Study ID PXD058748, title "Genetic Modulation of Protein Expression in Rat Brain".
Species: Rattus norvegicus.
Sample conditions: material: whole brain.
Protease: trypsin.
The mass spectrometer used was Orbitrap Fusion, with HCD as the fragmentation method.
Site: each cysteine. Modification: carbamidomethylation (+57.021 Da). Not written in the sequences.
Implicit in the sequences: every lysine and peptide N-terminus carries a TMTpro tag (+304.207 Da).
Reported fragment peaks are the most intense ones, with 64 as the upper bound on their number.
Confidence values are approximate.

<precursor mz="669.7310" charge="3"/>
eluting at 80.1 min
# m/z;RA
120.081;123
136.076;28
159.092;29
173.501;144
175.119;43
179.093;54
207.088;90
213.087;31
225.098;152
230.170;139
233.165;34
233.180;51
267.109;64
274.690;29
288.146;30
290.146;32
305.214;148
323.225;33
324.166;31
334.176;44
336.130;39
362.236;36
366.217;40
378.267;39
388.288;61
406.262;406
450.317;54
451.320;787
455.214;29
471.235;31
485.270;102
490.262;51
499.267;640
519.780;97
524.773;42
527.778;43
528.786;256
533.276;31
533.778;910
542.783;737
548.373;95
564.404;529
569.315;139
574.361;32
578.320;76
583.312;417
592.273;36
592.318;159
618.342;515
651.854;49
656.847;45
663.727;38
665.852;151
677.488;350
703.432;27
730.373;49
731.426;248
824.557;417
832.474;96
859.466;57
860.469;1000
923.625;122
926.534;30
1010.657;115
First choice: TPDLEHSVFLLK - 99%
Calculated mass: 2006.1698 Da | Error: +0.7 ppm | Share of listed intensity explained: 82% | Backbone bonds with an ion: 10 of 11 | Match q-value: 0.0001 | Observed mass: 2006.171 Da | Residues the ladder does not order: P2-D3
Peak assignments:
- immonium F, 120.081
- internal HS-H2O, 207.088
- internal PD, 213.087
- internal HS, 225.098
- internal EH, 267.109
- intact tag, 305.214
- internal HSV, 324.166
- internal SVF, 334.176
- a1, 378.267
- b1, 406.262
- y1, 451.320
- internal PDLE, 455.214
- internal HSVF, 471.235
- b6-H2O(2+), 490.262
- b6(2+), 499.267
- b7-H2O(2+), 533.778
- b7(2+), 542.783
- y2, 564.404
- y7(2+), 574.361
- b8-H2O(2+), 583.312
- internal PDLEH, 592.273
- b8(2+), 592.318
- b3, 618.342
- b9-H2O(2+), 656.847
- prec-H2O(3+), 663.727
- b9(2+), 665.852
- y3, 677.488
- a4, 703.432
- b4, 731.426
- y4, 824.557
- a5, 832.474
- b5, 860.469
- y5, 923.625
- y6, 1010.657